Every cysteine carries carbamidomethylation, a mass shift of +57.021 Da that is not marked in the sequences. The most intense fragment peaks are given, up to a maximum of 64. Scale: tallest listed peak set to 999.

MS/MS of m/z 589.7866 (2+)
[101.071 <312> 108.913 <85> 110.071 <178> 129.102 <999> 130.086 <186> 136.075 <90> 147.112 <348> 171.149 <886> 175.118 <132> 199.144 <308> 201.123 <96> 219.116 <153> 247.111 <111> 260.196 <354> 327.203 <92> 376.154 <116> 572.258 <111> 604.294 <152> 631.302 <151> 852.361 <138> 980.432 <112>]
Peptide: VVQM[+15.9949]TNDDIK
Confidence: firm, 99%
Modified residues: oxidation on M4 | Elemental formula: C48H83N13O19S | Intensity explained: 73% | Precursor neutral mass: 1177.559 Da | Residues whose order the peaks leave open: M4-T5, N6-D8
Annotated peaks:
147.112	y1
260.196	y2
604.294	y5
980.432	y8
199.144	b2
327.203	b3
129.102	y1-18
130.086	y1-17
171.149	a2
101.071	immonium Q

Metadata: Species sampled: Homo sapiens. The sample: strain: 5-8F nasopharyngeal carcinoma cell line; material: cell lysate; health: nasopharyngeal carcinoma; extract: anti-EphA2 co-immunoprecipitate, SDS-PAGE in-gel tryptic digest. For digestion, trypsin was used. Peptides were fragmented with HCD and the spectra were recorded on Q Exactive.